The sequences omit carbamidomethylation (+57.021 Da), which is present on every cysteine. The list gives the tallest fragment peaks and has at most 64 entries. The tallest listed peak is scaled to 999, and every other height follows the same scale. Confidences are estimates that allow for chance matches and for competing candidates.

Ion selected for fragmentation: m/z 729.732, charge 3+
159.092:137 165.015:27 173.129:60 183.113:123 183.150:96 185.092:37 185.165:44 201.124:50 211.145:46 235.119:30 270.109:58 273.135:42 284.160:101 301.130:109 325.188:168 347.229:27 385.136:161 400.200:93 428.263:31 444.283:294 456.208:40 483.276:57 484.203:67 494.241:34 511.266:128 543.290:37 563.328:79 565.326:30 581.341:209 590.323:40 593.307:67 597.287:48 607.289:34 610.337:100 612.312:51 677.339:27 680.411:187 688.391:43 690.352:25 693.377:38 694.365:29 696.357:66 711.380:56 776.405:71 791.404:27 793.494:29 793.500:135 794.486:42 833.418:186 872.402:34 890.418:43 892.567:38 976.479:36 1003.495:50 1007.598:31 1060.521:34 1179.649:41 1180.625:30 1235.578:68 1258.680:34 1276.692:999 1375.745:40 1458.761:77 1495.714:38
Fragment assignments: 347.229: y(3) +SIK, 444.283: y(4) +P, 581.341: y(5) +H, 680.411: y(6) +V, 793.494: y(7) +I, 892.567: y(8) +V, 1007.598: y(9) +D, 1179.649: y(11) +GD, 590.323: y(11)(2+), 1276.692: y(12) +P, 1375.745: y(13) +V, 688.391: y(13)(2+), 201.124: b(2) +VT, 563.328: y(5)-18, 1258.680: y(12)-18, 183.113: b(2)-18, 284.160: b(3)-18, 173.129: a(2), 183.150: int. PI-28, 185.092: int. PS, 211.145: int. PI, 235.119: int. HP, 270.109: int. PGD, 273.135: int. NW-28, 301.130: int. NW, 325.188: int. PIN, 385.136: int. PGDD, 400.200: int. NWV, 484.203: int. PGDDV, 511.266: int. PINW, 597.287: int. PGDDVI, 610.337: int. PINWV, 159.092: W immonium
Proposed peptide: VTTPINWVPGDDVIVHPSIK
Confidence in the match: 0.99
Also possible: none
Explained intensity: 71%
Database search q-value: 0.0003
Species: Sordaria macrospora
Stretches of unproven order: V1-T2, T3-W7, G10-D11, S18-K20

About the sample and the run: Taxonomy: Sordaria macrospora. Experimental condition: material: mycelium; medium: Sordaria Westergaard's medium with 50 nM biotin and 40 mg/L arginine; time: 4 days growth; treatment: biotin boost 10 µM, 30 min; extract: biotin affinity purification (Strep-Tactin). The peptides result from digestion with trypsin. Instrument: Q Exactive HF. The software merged each recognised isotope cluster into one peak at charge 1.